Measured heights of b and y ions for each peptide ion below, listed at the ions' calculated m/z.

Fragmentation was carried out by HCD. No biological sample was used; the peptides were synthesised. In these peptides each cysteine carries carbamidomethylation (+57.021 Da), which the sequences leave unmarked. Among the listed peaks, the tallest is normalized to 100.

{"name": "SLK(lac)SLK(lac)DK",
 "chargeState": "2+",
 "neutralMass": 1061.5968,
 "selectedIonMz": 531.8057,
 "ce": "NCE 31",
 "productMz": [147.113, 201.123, 262.140, 288.174, 301.181, 331.690, 401.239, 431.748, 462.256, 488.290, 575.340, 601.356, 662.372, 801.472, 862.488, 975.572],
 "intensity": [21, 35, 15, 1, 1, 1, 41, 34, 19, 6, 21, 4, 100, 1, 94, 1],
 "ion": ["y_1+", "b_2+", "y_2+", "y_4++", "b_5++", "y_5++", "b_3+", "y_6++", "y_3+", "y_7++", "y_4+", "b_5+", "y_5+", "b_6+", "y_6+", "y_7+"]}

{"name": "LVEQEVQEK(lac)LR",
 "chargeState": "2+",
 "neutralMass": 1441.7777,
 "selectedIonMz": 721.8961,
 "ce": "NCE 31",
 "productMz": [175.119, 213.160, 288.203, 342.202, 373.214, 470.261, 487.269, 488.319, 599.304, 617.362, 634.840, 665.354, 698.372, 745.420, 826.430, 844.489, 955.473, 973.531, 1101.590, 1155.589, 1230.632, 1268.673, 1329.701],
 "intensity": [68, 94, 38, 18, 6, 5, 3, 36, 18, 45, 1, 2, 5, 100, 7, 68, 7, 91, 50, 1, 96, 1, 3],
 "ion": ["y_1+", "b_2+", "y_2+", "b_3+", "y_5++", "b_4+", "y_7++", "y_3+", "b_5+", "y_4+", "b_10++", "y_10++", "b_6+", "y_5+", "b_7+", "y_6+", "b_8+", "y_7+", "y_8+", "b_9+", "y_9+", "b_10+", "y_10+"]}

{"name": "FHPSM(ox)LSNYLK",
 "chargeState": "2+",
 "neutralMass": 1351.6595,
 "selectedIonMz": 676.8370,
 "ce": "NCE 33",
 "productMz": [147.113, 260.197, 285.135, 382.187, 423.260, 534.773, 537.303, 547.242, 603.303, 624.335, 737.419, 884.455, 930.414, 971.487, 1068.539, 1093.477, 1206.561],
 "intensity": [9, 4, 100, 2, 2, 4, 3, 2, 2, 6, 4, 25, 2, 5, 40, 3, 2],
 "ion": ["y_1+", "y_2+", "b_2+", "b_3+", "y_3+", "y_9++", "y_4+", "b_9++", "y_10++", "y_5+", "y_6+", "y_7+", "b_8+", "y_8+", "y_9+", "b_9+", "b_10+"]}